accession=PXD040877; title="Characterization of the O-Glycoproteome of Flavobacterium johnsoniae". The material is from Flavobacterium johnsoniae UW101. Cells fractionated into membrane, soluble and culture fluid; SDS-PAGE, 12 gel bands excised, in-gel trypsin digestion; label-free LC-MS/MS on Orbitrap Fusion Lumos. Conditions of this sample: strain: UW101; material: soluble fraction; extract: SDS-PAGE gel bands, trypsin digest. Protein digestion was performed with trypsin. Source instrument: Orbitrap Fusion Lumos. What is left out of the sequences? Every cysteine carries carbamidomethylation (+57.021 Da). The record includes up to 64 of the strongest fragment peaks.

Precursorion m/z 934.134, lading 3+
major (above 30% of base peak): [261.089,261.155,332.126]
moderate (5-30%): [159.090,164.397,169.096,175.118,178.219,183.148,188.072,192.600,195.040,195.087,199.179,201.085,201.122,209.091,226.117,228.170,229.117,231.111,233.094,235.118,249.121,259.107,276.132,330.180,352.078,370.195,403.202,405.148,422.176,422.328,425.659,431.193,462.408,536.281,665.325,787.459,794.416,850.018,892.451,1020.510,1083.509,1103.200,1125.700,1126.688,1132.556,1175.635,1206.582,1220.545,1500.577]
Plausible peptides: {"MEAVFTVKPEQNNHGLLQVEFQNK": "fairly confident"}
Mods: none
Calculated monoisotopic mass: 2799.4014 Da
Backbone bonds with an ion: 10 of 23
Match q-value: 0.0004
From protein: Six-hairpin glycosidase (Fjoh_4086, A5FCH4)
Organism: Flavobacterium johnsoniae
Observed mass: 2799.380 Da
Stretches of unproven order: M1-E2, F5-E10, Q11-H14, G15-L17, Q18-V19, N23-K24
Fragment matches: 261.16 = y2, 536.28 = y4, 665.33 = y5, 892.45 = y7, 1175.64 = y10, 261.09 = b2, 332.13 = b3, 431.19 = b4, 1132.56 = b10, 1206.58 = b21++, 233.09 = a2, 403.20 = a4